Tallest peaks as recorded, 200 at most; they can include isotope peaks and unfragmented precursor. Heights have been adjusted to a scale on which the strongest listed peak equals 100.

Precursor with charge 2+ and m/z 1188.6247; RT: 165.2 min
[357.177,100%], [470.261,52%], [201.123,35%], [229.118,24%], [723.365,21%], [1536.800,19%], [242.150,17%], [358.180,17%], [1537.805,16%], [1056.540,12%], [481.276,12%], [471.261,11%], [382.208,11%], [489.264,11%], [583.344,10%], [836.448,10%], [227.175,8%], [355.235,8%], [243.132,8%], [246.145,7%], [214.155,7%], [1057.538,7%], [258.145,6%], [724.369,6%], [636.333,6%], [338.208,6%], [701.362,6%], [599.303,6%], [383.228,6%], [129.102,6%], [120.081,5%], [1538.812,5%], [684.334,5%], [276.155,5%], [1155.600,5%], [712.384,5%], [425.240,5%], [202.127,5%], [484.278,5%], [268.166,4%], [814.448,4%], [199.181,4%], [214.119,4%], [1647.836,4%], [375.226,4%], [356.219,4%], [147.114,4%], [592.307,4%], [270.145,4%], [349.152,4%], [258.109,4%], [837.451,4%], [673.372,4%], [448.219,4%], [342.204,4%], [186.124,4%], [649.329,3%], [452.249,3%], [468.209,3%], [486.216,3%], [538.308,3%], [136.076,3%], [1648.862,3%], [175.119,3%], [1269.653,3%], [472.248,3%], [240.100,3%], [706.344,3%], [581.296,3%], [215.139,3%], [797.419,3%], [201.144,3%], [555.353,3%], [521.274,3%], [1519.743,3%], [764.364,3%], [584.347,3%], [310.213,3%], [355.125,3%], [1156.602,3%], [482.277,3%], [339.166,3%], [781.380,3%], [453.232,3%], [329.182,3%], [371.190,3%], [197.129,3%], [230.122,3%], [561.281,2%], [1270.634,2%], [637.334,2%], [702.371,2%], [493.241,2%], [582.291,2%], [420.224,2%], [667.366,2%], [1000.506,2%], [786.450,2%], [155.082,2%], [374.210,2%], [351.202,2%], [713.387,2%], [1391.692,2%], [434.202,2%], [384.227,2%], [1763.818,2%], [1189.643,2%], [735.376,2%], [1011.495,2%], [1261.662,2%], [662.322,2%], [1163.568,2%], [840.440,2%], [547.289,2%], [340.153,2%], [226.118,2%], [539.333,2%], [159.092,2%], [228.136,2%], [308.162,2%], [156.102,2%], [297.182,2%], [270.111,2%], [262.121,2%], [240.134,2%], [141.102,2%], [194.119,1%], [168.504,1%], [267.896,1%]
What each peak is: 120.081 = immonium F, 129.102 = y1-H2O, 136.076 = immonium Y, 147.114 = y1, 155.082 = internal-PG, 186.124 = internal-NV-CO, 199.181 = internal-LL-CO, 201.123 = a2, 202.127 = a2 13C, 214.119 = internal-NV, 214.155 = internal-IQ-CO, 215.139 = internal-LE-CO, 226.118 = internal-QP, 227.175 = internal-LL, 228.136 = internal-LN, 229.118 = b2, 230.122 = b2 13C, 240.100 = internal-EQ-H2O, 242.150 = internal-IQ, 243.132 = internal-LE, 258.109 = internal-EQ, 258.145 = y2-H2O, 262.121 = internal-FN, 268.166 = internal-PGL, 276.155 = y2, 329.182 = a3, 338.208 = internal-LLE-H2O, 339.166 = b3-H2O, 340.153 = b3-NH3, 349.152 = internal-SFN, 355.235 = internal-IQL, 356.219 = internal-LLE, 357.177 = b3, 358.180 = b3 13C, 371.190 = internal-LEQ, 375.226 = y3, 382.208 = internal-PGLN, 434.202 = internal-NVGY, 448.219 = internal-SFNV, 452.249 = b4-H2O, 453.232 = b4-NH3, 470.261 = b4, 471.261 = b4 13C, 481.276 = internal-PGLNV, 482.277 = internal-PGLNV 13C, 484.278 = internal-QLLE, 489.264 = y4, 555.353 = a5, 583.344 = b5, 584.347 = b5 13C, 636.333 = y5, 637.334 = y5 13C, 706.344 = y6-NH3, 712.384 = b6, 713.387 = b6 13C, 723.365 = y6, 724.369 = y6 13C, 836.448 = y7, 837.451 = y7 13C, 840.440 = b7, 1056.540 = y9, 1057.538 = y9 13C, 1155.600 = y10, 1156.602 = y10 13C, 1269.653 = y11, 1536.800 = y14, 1537.805 = y14 13C, 1538.812 = y14 13C2, 1647.836 = y15-NH3
Match: DIQLLEQPGLNVGYISFNVEK
Reliability: 99%
Other candidates: none close
Mods: none; Molecular formula: C108H170N26O34; Calculated monoisotopic mass: 2375.2373 Da; Error: -1.0 ppm; Explained intensity: 78%; Source protein: Dipeptide ABC transporter, substrate-binding protein (dppA, B4EZ87); Position in protein: 281-301

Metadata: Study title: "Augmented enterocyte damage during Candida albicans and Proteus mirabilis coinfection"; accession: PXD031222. Organisms in this study: Candida albicans and Proteus mirabilis HI4320. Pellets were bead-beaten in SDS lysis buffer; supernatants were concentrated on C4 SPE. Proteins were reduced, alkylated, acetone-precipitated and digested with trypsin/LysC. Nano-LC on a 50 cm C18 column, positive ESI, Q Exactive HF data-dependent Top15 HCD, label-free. Recorded for this sample: strain: HI4320; medium: KBM cell culture medium; treatment: none (unconditioned medium); time: 5 h. Protein cleavage by trypsin. For these measurements the instrument was Q Exactive HF.